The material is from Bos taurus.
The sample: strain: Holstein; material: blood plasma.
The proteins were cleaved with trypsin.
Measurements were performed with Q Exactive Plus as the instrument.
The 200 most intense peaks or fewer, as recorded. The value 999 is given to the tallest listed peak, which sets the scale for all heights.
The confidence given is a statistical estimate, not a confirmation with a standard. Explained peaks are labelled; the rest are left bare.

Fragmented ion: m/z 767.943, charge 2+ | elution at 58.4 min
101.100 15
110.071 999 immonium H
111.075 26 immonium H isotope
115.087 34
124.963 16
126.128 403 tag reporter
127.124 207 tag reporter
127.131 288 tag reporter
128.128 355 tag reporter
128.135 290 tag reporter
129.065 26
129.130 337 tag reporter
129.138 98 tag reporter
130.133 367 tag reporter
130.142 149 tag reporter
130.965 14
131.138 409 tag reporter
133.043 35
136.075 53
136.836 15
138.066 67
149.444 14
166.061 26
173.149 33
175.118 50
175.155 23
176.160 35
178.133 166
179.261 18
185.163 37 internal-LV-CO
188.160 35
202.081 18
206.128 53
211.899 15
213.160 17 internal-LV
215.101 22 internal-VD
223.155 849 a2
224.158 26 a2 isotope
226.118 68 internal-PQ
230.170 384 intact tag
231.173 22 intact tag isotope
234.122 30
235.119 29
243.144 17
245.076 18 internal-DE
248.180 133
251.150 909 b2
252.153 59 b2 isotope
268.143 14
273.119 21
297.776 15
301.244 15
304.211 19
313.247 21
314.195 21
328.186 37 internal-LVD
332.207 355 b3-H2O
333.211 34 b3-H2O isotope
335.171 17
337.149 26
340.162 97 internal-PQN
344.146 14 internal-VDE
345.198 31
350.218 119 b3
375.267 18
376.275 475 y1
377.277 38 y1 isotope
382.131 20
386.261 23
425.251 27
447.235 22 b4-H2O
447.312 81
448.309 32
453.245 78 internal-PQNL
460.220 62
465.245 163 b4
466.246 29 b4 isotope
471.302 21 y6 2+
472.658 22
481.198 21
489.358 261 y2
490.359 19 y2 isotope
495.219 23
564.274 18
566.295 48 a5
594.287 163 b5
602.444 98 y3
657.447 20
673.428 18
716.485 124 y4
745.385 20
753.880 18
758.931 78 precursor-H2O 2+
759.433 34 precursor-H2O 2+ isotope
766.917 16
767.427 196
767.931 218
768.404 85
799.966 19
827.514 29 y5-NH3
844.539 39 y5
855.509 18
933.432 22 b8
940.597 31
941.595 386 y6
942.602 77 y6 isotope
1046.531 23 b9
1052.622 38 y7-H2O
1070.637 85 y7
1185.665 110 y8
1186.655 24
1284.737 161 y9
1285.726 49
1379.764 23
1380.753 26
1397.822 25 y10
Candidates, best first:
1. HLVDEPQNLIK(tmt), probability 99%
PTMs: a TMT 6/10/11-plex tag on K11
Cleavages seen: 10 of 10
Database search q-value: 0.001
Source protein: Albumin (ALB, P02769)
Species: Bos taurus